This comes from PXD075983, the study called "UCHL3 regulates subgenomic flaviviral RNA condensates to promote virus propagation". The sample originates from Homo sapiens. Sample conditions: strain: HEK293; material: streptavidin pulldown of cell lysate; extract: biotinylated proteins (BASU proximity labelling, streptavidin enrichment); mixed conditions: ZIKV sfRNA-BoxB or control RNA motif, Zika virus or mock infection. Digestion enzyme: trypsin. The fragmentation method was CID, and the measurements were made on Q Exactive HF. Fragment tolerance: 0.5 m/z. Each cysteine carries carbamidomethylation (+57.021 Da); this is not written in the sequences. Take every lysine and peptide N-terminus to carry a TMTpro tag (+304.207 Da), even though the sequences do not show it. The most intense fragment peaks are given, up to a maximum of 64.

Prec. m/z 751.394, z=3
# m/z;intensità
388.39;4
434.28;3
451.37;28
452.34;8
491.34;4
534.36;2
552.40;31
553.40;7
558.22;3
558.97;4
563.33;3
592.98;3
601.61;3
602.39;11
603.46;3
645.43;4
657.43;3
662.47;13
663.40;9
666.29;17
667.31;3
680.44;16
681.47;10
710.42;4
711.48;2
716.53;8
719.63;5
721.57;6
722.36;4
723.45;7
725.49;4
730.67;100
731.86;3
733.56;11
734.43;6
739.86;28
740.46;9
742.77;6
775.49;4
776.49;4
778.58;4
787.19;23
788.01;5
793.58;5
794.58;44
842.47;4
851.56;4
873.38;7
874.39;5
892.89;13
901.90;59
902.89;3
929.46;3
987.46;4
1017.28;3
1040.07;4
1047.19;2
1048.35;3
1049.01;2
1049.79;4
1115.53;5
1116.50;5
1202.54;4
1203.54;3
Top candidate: EEFYNQSQELQTK, near certain, 99%
Molecular formula: C87[13C]14H156N20[15N]4O33; Explained intensity: 58%; Backbone bonds with an ion: 11 of 12; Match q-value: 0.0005; Protein: Hamartin (TSC1, Q92574); Position in protein: 787-799; Protein's organism: Homo sapiens
Fragment matches: {"451.37": "y1", "552.40": "y2", "680.44": "y3", "793.58": "y4", "563.33": "b2", "710.42": "b3", "873.38": "b4", "987.46": "b5", "1115.53": "b6", "1202.54": "b7", "666.29": "b8(2+)", "730.67": "b9(2+)", "787.19": "b10(2+)", "901.90": "b12(2+)", "534.36": "y2-H2O", "662.47": "y3-H2O", "775.49": "y4-H2O", "892.89": "b12-H2O(2+) or b12-NH3(2+)", "452.34": "y1 13C", "553.40": "y2 13C", "711.48": "b3 13C", "874.39": "b4 13C"}